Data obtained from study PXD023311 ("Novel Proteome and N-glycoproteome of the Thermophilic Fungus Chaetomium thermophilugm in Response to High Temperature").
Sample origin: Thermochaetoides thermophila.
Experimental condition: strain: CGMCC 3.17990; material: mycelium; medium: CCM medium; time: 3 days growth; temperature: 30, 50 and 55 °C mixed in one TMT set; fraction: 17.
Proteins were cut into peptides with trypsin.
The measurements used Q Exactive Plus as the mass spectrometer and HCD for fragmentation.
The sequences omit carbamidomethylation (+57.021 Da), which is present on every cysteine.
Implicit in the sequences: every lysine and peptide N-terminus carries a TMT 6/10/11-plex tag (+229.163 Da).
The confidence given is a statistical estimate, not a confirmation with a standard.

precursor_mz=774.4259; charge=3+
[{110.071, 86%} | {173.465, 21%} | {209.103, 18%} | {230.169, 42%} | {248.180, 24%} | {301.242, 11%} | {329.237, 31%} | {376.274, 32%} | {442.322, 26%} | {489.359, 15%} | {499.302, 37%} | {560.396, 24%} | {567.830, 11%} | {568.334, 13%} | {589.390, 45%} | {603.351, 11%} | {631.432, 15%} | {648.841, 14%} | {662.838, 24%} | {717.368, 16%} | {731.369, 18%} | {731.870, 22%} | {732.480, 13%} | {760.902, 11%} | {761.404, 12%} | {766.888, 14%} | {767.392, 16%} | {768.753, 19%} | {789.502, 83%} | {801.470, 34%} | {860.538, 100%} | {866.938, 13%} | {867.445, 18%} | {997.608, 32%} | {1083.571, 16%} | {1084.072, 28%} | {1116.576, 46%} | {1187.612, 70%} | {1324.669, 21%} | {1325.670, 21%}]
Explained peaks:
H immonium	110.071
int(AH)	209.103
tag ion	230.169
a1	301.242
b1	329.237
y1	376.274
b2	442.322
y2	489.359
y8^2	499.302
y3	560.396
y9^2	567.830
y9^2 M+1	568.334
b3	589.390
y10^2	603.351
y4	631.432
b10^2	662.838
b11^2	731.369
b11^2 M+1	731.870
y5	732.480
y13^2	760.902
y13^2 M+1	761.404
b12^2	766.888
b12^2 M+1	767.392
parent-NH3^3	768.753
y6	789.502
b5	801.470
y7	860.538
y15^2	866.938
y15^2 M+1	867.445
b8	1116.576
b9	1187.612
b10	1324.669
b10 M+1	1325.670
Suggested sequence: VIFPDAEDAHHAGTAALK - 99%
Mods: only the fixed ones
Formula: C99[13C]8H167N25[15N]2O30
Precursor error: -1.0 ppm
Intensity explained: 87%
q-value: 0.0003
Protein match: Putative dihydroorotate protein (CTHT_0037330, G0S7X5)
Protein positions: 94-111
Order taken from the database: P4-D5, A6-D8